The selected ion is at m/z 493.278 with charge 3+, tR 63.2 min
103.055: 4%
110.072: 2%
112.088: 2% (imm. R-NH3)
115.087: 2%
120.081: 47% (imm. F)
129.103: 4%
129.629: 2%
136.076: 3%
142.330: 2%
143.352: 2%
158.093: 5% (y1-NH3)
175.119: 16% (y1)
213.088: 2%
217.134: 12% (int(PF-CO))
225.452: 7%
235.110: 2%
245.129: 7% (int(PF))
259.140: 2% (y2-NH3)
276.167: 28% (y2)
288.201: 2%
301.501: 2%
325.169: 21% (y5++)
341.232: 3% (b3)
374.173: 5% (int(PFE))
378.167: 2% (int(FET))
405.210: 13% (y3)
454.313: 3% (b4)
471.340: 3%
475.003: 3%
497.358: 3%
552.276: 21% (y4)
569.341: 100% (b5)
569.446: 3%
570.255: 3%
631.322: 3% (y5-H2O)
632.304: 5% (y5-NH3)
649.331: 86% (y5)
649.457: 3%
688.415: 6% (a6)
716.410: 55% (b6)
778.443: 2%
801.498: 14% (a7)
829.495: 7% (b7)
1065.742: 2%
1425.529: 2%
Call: RLALDFLPFETR
How sure: high
Elemental formula: C69H108N18O18
Calculated mass: 1476.8089 Da
Bonds covered: 9 of 11
Protein: Vitamin B12-dependent ribonucleotide reductase (OGH68_27705, A0ABY6ICZ3)
Protein's organism: Streptomyces peucetius
Measured neutral mass: 1476.812 Da

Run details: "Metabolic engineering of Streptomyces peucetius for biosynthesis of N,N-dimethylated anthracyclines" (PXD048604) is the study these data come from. The sample comes from Streptomyces peucetius subsp. caesius. The sample was digested using trypsin. Spectra were recorded on Q Exactive HF using HCD fragmentation.